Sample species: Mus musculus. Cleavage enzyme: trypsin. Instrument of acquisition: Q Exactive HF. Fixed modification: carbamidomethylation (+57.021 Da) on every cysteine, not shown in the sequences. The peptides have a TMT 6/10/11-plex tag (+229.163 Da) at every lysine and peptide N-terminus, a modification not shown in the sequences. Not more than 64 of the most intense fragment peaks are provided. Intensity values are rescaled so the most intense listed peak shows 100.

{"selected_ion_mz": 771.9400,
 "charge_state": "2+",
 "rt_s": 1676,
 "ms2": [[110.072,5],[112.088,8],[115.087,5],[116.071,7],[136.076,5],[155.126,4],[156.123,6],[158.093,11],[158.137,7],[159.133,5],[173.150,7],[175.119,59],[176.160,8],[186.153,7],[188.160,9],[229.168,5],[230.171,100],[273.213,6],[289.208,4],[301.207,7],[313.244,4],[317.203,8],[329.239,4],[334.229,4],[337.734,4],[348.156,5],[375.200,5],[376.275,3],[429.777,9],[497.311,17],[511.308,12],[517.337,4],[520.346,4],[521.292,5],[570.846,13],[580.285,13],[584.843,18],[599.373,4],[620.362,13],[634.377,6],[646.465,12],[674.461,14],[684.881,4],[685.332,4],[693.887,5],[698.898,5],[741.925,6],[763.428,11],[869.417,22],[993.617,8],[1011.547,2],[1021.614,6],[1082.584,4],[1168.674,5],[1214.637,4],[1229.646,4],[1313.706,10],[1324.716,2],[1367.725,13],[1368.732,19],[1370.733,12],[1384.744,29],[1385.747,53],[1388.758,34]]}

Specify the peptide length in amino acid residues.
Residues: 9.

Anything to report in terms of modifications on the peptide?
The answer is no.

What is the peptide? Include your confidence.
SKPSYFAER
Confidence: 99%

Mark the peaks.
175.119 [y1], 375.200 [y3], 685.332 [y5], 869.417 [y7], 317.203 [b1], 674.461 [b2], 429.777 [b4^2+], 1021.614 [b5], 511.308 [b5^2+], 1168.674 [b6], 584.843 [b6^2+], 620.362 [b7^2+], 684.881 [b8^2+], 158.093 [y1-NH3], 289.208 [a1], 646.465 [a2], 993.617 [a5], 763.428 [parent-NH3^2+], 348.156 [int. PSY], 112.088 [imm R-NH3], 136.076 [imm Y], 230.171 [tag ion]

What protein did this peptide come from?
Annexin A4 (Anxa4, P97429), residues 245 to 253.

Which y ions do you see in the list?
y1, y3, y5 and y7.